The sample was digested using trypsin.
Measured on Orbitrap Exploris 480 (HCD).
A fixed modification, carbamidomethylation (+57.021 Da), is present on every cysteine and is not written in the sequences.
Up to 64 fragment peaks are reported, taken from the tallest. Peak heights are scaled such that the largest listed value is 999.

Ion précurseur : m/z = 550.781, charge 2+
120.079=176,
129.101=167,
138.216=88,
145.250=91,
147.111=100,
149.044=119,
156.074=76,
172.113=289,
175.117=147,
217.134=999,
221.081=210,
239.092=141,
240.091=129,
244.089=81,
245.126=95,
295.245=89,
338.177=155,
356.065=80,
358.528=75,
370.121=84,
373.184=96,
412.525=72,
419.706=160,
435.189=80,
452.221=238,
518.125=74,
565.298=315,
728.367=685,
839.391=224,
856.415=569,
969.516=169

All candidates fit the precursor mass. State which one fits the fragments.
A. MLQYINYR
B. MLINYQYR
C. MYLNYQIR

Answer: A (MLQYINYR). How many b and y ions does each candidate match? 8 for A, 4 for B and 2 for C.

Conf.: confident
Assigned peaks:
175.117	y1
217.134	a2
245.126	b2
338.177	y2
373.184	b3
435.189	y3-NH3
452.221	y3
565.298	y4
728.367	y5
839.391	y6-NH3
856.415	y6
969.516	y7